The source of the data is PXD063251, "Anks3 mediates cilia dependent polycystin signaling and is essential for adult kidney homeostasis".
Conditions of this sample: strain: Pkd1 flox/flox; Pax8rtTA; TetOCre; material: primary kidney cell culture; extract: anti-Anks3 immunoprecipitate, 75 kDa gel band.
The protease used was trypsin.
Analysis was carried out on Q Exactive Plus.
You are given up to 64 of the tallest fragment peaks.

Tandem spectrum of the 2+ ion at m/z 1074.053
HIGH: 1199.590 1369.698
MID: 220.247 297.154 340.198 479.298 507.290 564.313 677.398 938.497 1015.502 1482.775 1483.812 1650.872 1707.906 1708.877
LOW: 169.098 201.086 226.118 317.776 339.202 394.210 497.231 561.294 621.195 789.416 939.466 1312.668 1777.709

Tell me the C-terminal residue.
R (arginine).

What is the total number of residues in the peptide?
The peptide is 22 residues long.

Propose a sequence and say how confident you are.
AEAPAGPALGLPSPEVESGLER, 99%

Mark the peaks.
1199.590 -> y11 | 1369.698 -> y13 | 938.497 -> y19++ | 507.290 -> internal PAGPAL | 1482.775 -> y14 | 1650.872 -> y16 | 297.154 -> internal APAG | 1707.906 -> y17 | 1015.502 -> y9 | 1312.668 -> y12 | 561.294 -> y5 | 201.086 -> b2 | 394.210 -> internal PAGPA | 789.416 -> y7 | 169.098 -> internal AP | 226.118 -> internal PAG | 339.202 -> internal GPAL | 497.231 -> b6